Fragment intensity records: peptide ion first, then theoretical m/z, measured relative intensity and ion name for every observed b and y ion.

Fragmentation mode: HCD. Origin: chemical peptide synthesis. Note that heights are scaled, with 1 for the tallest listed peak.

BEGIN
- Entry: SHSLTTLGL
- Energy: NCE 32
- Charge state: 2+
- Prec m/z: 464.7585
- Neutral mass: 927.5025
#,peak_mz,Intensity,assignment
1,132.102,1.000,y1
2,189.123,1.000,y2
3,225.098,0.310,b2
4,302.207,0.070,y3
5,312.130,0.240,b3
6,425.214,0.180,b4
7,526.262,0.110,b5
8,627.310,0.360,b6
9,740.394,0.140,b7
10,797.415,0.180,b8
END

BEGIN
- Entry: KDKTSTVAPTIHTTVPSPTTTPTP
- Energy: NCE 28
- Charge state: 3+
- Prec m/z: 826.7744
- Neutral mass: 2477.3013
#,peak_mz,Intensity,assignment
1,116.071,0.651,y1
2,217.118,0.116,y2
3,244.129,0.035,b2
4,314.171,1.000,y3
5,372.224,0.047,b3
6,415.219,0.140,y4
7,560.304,0.035,b5
8,640.354,0.174,b12²⁺
9,661.352,0.035,b6
10,690.878,0.105,b13²⁺
11,714.367,0.035,y7
12,741.402,0.093,b14²⁺
13,760.420,0.163,b7
14,790.936,0.477,b15²⁺
15,831.457,0.174,b8
16,839.462,0.047,b16²⁺
17,882.978,0.604,b17²⁺
18,898.452,0.070,y9
19,982.028,0.186,b19²⁺
20,1032.552,0.116,b20²⁺
21,1083.076,0.872,b21²⁺
22,1142.642,0.058,b11
23,1182.126,0.174,b23²⁺
END

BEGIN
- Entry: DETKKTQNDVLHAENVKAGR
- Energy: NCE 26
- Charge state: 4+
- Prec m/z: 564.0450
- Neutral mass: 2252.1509
#,peak_mz,Intensity,assignment
1,491.265,1.000,y9²⁺
2,547.807,1.000,y10²⁺
3,575.280,0.500,b15³⁺
4,670.368,1.000,y18³⁺
END

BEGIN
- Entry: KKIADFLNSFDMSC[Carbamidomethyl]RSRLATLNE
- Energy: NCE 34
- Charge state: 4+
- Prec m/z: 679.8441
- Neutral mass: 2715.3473
#,peak_mz,Intensity,assignment
1,129.102,0.950,b2²⁺
2,148.060,0.870,y1
3,257.197,0.190,b2
4,262.103,0.230,y2
5,278.676,0.030,b5²⁺
6,352.211,0.130,b6²⁺
7,370.281,0.150,b3
8,408.753,0.090,b7²⁺
9,441.318,0.110,b4
10,465.774,0.070,b8²⁺
11,509.290,0.040,b9²⁺
12,556.345,0.230,b5
13,610.314,0.050,y10²⁺
14,640.338,0.030,b11²⁺
15,653.830,0.090,y11²⁺
16,703.414,0.560,b6
17,719.350,0.660,y12²⁺
18,749.374,0.060,b13²⁺
19,759.353,0.060,y19³⁺
20,776.864,0.610,y13²⁺
21,781.396,0.060,b20³⁺
22,816.498,0.170,b7
23,819.091,0.070,b21³⁺
24,850.398,0.460,y14²⁺
25,863.425,0.040,y22³⁺
26,893.914,0.700,y15²⁺
27,903.489,0.040,y8
28,930.541,0.040,b8
29,950.956,1.000,b16²⁺
30,1007.478,0.090,y17²⁺
END